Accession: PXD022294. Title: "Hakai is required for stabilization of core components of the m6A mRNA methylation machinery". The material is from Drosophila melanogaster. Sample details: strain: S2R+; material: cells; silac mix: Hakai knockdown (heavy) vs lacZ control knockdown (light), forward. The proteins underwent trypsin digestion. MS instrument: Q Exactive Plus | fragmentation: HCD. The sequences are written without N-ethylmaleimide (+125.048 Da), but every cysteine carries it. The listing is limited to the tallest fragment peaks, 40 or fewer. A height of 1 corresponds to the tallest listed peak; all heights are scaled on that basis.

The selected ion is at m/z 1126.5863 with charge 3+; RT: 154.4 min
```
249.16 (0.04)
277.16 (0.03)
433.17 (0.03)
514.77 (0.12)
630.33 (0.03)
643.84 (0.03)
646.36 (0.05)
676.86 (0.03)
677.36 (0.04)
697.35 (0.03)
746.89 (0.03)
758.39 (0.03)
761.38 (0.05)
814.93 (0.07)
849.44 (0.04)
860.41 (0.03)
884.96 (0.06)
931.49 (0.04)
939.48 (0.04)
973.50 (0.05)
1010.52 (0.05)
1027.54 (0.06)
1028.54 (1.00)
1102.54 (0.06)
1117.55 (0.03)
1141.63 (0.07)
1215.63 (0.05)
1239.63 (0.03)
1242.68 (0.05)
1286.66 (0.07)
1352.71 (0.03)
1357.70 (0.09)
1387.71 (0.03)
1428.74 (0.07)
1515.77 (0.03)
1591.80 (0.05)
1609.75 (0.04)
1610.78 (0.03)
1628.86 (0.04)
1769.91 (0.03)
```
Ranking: {"YLPGAGATEIELATQLSAYADTLPGLDQYAVR[Label:13C(6)15N(4)]": "90%"}
Mods: a heavy SILAC label on R32
Calculated mass: 3376.7066 Da
Precursor error: +9.0 ppm
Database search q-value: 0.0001
Source protein: T-complex protein 1 subunit theta (CCT8, Q7K3J0)
Protein positions: 408-439
Protein's organism: Drosophila melanogaster
Stretches of unproven order: Y1-L2, P3-A7, T8-E9, S17-A18, G25-L26, Q28-R32
Peak labels: 249.16: a2, 277.16: b2, 514.77: y9^2+, 630.33: b7, 646.36: y5, 761.38: y6, 860.41: b9, 931.49: y8, 973.50: b10, 1028.54: y9, 1102.54: b11, 1141.63: y10, 1215.63: b12, 1242.68: y11, 1286.66: b13, 1357.70: y12, 1387.71: b14, 1428.74: y13, 1515.77: b15, 1591.80: y14, 1628.86: b16, 1769.91: b18-NH3